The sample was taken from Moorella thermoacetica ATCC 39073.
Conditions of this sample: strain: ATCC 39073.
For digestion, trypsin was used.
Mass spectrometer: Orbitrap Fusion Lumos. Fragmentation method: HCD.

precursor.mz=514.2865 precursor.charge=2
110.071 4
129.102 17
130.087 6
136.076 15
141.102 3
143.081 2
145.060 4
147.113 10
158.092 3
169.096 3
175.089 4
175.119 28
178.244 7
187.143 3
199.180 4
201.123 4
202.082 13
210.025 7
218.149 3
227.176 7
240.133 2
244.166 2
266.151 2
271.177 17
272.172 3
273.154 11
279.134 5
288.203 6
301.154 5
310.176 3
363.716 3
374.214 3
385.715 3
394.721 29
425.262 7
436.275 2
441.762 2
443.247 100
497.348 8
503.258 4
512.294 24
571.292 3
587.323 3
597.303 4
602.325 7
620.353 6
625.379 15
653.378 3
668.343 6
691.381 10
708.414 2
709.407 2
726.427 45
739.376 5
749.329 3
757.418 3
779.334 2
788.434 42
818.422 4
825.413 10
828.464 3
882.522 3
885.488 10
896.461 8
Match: AAPPATMVAAK
ID confidence: strong, 95%
Competing matches: none
Theoretical neutral mass: 1026.5532 Da | Backbone bonds with an ion: 6 of 10 | Species: Moorella thermoacetica | Neutral mass: 1026.558 Da | Residues the ladder does not order: A5-V8
Peaks accounted for:
110.071 4 <none>
129.102 17 <y1-H2O>
130.087 6 <y1-NH3>
136.076 15 <none>
141.102 3 <int(AP-CO)>
143.081 2 <b2>
145.060 4 <none>
147.113 10 <y1>
158.092 3 <none>
169.096 3 <int(AP)>
175.089 4 <none>
175.119 28 <none>
178.244 7 <none>
187.143 3 <none>
199.180 4 <none>
201.123 4 <y2-NH3>
202.082 13 <none>
210.025 7 <none>
218.149 3 <y2>
227.176 7 <none>
240.133 2 <b3>
244.166 2 <none>
266.151 2 <int(APP)>
271.177 17 <y3-H2O>
272.172 3 <none>
273.154 11 <none>
279.134 5 <none>
288.203 6 <none>
301.154 5 <none>
310.176 3 <none>
363.716 3 <none>
374.214 3 <none>
385.715 3 <y8-H2O++>
394.721 29 <y8++>
425.262 7 <none>
436.275 2 <none>
441.762 2 <none>
443.247 100 <y9++>
497.348 8 <none>
503.258 4 <none>
512.294 24 <none>
571.292 3 <int(PATMVA)>
587.323 3 <none>
597.303 4 <int(PPATMV)>
602.325 7 <none>
620.353 6 <none>
625.379 15 <none>
653.378 3 <none>
668.343 6 <none>
691.381 10 <y7>
708.414 2 <none>
709.407 2 <none>
726.427 45 <none>
739.376 5 <b8>
749.329 3 <none>
757.418 3 <none>
779.334 2 <none>
788.434 42 <y8>
818.422 4 <none>
825.413 10 <none>
828.464 3 <none>
882.522 3 <none>
885.488 10 <y9>
896.461 8 <none>
Another precursor seems to contribute: SGGVTISHLR (2+, m/z 513.79): 145.060 b2, 175.119 y1, 202.082 b3, 288.203 y2, 425.262 y3, 512.294 y4, 625.379 y5, 726.427 y6, 882.522 y8